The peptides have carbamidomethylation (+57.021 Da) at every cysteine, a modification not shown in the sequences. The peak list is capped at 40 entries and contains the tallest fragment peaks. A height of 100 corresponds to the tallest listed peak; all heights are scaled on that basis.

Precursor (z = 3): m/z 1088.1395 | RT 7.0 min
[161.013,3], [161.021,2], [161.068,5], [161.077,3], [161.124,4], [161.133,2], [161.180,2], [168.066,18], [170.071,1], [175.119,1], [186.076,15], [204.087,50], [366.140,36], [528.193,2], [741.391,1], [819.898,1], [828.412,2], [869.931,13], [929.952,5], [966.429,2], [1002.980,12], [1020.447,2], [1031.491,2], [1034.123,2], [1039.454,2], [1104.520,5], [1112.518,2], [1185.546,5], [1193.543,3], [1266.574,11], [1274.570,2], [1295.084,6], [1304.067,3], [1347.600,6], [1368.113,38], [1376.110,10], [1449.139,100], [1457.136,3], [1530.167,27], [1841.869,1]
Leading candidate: unassigned

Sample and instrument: Sample species: Homo sapiens. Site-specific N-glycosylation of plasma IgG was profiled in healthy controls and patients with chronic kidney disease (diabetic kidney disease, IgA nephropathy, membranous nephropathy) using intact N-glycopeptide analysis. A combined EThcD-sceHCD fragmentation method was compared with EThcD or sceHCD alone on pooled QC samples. Enzyme used for proteolysis: trypsin. Fragment spectra were generated by HCD and measured on Orbitrap Fusion Lumos.